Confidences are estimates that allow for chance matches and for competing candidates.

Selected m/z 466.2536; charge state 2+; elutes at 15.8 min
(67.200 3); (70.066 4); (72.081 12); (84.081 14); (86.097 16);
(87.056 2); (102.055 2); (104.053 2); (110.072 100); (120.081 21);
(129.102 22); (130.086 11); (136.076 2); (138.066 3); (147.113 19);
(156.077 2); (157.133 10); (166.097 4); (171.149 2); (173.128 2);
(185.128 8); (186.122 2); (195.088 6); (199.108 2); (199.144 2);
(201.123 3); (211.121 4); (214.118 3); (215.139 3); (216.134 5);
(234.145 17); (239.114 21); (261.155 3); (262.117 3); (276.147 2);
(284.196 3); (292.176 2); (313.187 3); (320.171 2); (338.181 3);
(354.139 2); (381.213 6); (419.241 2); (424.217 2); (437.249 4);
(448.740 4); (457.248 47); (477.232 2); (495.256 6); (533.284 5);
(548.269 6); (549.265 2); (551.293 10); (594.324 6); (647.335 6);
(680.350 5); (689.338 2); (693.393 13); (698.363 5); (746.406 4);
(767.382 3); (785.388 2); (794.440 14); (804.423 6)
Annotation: y1 +K = 147.113 | y2 +S = 234.145 | y3 +F = 381.213 | y4 +N = 495.256 | y5 +V = 594.324 | y6 +V = 693.393 | y7 +T = 794.440 | b2 +HT = 239.114 | b3 +V = 338.181 | b4 +V = 437.249 | b5 +N = 551.293 | b5++ = 276.147 | b6 +F = 698.363 | b7 +S = 785.388 | y1-H2O = 129.102 | y1-NH3 = 130.086 | y2-H2O = 216.134 | b3-H2O = 320.171 | b4-H2O = 419.241 | b5-H2O = 533.284 | b6-H2O = 680.350 | b7-H2O = 767.382 | a2 = 211.121 | p-H2O++ = 457.248 | int. VV-CO = 171.149 | int. TV-CO = 173.128 | int. VN-CO = 186.122 | int. VV = 199.144 | int. TV = 201.123 | int. VN = 214.118 | int. NF = 262.117 | int. VVN = 313.187 | imm V = 72.081 | imm K-NH3 = 84.081 | imm N = 87.056 | imm H = 110.072 | imm F = 120.081
Ranked matches:
- HTVVNFSK, almost certain, 99%
Calculated monoisotopic mass: 930.4923 Da
Precursor mass error: +0.4 ppm
Explained intensity: 78%
Protein: Ubiquitin carboxyl-terminal hydrolase 7 (NEZAVI_LOCUS86, A0A9P0GUK6)
Taxon: Nezara viridula

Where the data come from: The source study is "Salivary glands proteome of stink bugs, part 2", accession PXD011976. Sample species: Nezara viridula. Conditions of this sample: material: salivary glands; sex and stage: mature female; extract: soluble protein extract, trypsin digest. The digestion used trypsin. For these measurements the instrument was Q Exactive Plus.